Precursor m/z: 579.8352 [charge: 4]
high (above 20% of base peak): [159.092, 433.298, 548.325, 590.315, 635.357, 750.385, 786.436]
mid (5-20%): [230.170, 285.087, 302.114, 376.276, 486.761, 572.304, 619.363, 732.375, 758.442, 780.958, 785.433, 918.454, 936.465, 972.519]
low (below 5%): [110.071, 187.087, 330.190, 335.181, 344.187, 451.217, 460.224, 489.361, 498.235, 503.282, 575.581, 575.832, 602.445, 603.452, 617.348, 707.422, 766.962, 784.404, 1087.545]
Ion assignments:
ion	m/z
y1	376.28
y3	619.36
b9 2+	707.42
b10 2+	780.96
prec-NH3 4+	575.58
Imm-H	110.07
tag ion	230.17
prec-NH3 4+ isotope	575.83
Sequence: [TMT6plex]-VAELLDK[TMT6plex]EGFHNEK[TMT6plex]
Reliability: medium, 70%

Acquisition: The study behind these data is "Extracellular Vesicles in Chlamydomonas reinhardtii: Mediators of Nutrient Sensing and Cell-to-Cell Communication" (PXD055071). Organism: Chlamydomonas reinhardtii. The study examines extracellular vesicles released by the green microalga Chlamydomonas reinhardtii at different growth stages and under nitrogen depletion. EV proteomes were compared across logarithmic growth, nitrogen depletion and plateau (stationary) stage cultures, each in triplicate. Sample conditions: material: extracellular vesicles from culture medium. Enzymatic digestion was performed using trypsin. Instrument: Orbitrap Fusion; fragmentation: HCD.